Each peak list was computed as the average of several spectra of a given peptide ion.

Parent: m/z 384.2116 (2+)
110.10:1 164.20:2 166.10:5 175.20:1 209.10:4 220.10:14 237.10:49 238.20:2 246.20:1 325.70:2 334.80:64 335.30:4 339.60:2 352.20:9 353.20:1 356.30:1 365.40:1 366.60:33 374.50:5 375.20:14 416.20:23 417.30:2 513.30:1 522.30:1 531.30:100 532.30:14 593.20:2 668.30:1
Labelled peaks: 110.10 -> immonium H; 209.10 -> a2; 220.10 -> b2-17; 237.10 -> b2; 246.20 -> y2; 334.80 -> y6(2+); 352.20 -> b3; 353.20 -> b3 isotope; 375.20 -> precursor-18(2+); 416.20 -> y4; 417.30 -> y4 isotope; 522.30 -> b5; 531.30 -> y5; 532.30 -> y5 isotope
Ranking:
1) VHDGLAR [high]
Molecular formula: C32H54N12O10 | Share of listed intensity explained: 82% | Residues whose order the peaks leave open: G4-L5, A6-R7

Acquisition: Taxonomy: Schizosaccharomyces pombe. Fragmentation used: CID. Fragment masses are of low resolution, good to about 0.5 m/z.